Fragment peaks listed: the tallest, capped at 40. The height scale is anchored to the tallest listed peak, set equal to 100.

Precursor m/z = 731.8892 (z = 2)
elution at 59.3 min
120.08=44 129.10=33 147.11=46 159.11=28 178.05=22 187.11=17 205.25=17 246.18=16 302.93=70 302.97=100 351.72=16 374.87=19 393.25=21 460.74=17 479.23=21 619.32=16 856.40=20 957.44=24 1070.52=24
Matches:
1. NRLEPMDTIFVK (confidence 90%)
Chemical formula: C65H107N17O19S
Error: -0.8 ppm
Backbone bonds with an ion: 5 of 11
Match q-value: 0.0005
Precursor neutral mass: 1461.764 Da
Order not fixed by the main ion series: N1-D7
Peak annotations: y1 at 147.11; F immonium at 120.08; y1-H2O at 129.10; b9 at 1070.52; b8 at 957.44; b8++ at 479.23; y3 at 393.25; b7 at 856.40; y2 at 246.18

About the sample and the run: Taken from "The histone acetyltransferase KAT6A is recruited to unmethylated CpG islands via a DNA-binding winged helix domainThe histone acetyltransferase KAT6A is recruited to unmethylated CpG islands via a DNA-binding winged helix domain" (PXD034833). The sample under study is from Homo sapiens. Affinity purification–mass spectrometry to identify interaction partners of the histone acetyltransferase KAT6A. FLAG-HA-tagged wild-type KAT6A, a winged helix WH1 KQ-AA DNA-binding mutant and a FLAG-HA-GFP control were stably expressed in HEK293 cells and immunoprecipitated, in biological triplicates. Conditions of this sample: strain: HEK293; material: cells; extract: FLAG immunoprecipitation. The proteins had been digested by trypsin. Instrument = Q Exactive HF; fragmentation = HCD.